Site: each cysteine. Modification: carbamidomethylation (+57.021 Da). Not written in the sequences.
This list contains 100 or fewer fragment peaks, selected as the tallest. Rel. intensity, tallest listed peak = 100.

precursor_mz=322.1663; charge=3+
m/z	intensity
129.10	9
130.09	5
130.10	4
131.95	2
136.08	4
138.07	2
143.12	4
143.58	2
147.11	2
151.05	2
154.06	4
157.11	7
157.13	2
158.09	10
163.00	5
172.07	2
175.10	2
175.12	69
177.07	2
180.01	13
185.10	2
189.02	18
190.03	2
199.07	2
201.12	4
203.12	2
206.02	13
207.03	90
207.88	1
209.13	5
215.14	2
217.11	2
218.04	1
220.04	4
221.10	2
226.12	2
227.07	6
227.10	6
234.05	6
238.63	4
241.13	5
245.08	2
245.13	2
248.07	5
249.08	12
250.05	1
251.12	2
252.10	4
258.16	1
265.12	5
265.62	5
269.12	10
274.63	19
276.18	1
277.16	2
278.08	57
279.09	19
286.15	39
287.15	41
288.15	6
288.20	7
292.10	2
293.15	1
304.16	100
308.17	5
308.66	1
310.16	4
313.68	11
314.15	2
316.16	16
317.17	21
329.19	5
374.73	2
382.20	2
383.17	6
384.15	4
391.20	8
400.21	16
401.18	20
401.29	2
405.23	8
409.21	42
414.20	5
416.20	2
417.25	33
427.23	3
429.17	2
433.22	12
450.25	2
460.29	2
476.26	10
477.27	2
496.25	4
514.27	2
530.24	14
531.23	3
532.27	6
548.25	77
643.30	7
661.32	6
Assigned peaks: 304.16 (y_2), 548.25 (b_4), 175.12 (y_1), 409.21 (y_6++), 287.15 (b_2-NH3), 286.15 (y_2-H2O), 417.25 (y_3), 401.18 (internal-RED), 274.63 (b_4++), 316.16 (precursor-H2O+++), 400.21 (y_6-H2O++), 530.24 (b_4-H2O), 433.22 (b_3), 158.09 (y_1-NH3), 405.23 (a_3), 157.11 (y_1-H2O), 643.30 (y_5-H2O), 227.07 (internal-ED-H2O), 661.32 (b_5), 532.27 (y_4), 383.17 (internal-RED-H2O), 209.13 (y_3++), 265.62 (b_4-H2O++), 245.08 (internal-ED), 143.58 (y_2-H2O++), 217.11 (b_3++), 514.27 (y_4-H2O), 416.20 (b_3-NH3), 276.18 (a_2)
Best hit: FREDLER
ID confidence: very high, 98%
PTMs: none | Calculated mass: 963.4774 Da | Precursor error: -0.3 ppm | Intensity explained: 55% | Bonds covered: 5 of 6 | Observed mass: 963.477 Da | Stretches of unproven order: R2-E3

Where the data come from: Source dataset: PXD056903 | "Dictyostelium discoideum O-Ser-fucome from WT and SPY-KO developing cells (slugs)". Organism(s): Dictyostelium discoideum. Sample conditions: strain: AX3; genotype: wild type; treatment: immunoprecipitation with anti-O-Ser-fucose antibody; extract: anti-FOS immunoprecipitate. Enzyme used for proteolysis: trypsin. Spectra from Q Exactive Plus, fragmentation method HCD.